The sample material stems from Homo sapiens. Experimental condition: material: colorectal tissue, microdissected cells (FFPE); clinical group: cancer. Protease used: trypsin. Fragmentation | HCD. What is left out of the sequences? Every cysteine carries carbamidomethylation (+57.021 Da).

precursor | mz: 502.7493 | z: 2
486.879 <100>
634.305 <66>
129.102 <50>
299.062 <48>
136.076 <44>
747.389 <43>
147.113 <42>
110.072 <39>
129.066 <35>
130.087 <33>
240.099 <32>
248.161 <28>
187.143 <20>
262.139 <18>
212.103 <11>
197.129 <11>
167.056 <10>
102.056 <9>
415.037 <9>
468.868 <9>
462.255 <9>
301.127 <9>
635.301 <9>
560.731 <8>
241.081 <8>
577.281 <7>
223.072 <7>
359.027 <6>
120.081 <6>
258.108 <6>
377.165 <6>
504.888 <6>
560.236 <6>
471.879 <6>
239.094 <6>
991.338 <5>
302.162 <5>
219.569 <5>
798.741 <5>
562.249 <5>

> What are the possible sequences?
  EQLGDDVTK	almost certain

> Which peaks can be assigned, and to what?
147.113 y1, 248.161 y2, 462.255 y4, 577.281 y5, 634.305 y6, 747.389 y7, 258.108 b2, 129.102 y1-H2O, 130.087 y1-NH3, 240.099 b2-H2O, 241.081 b2-NH3, 102.056 a1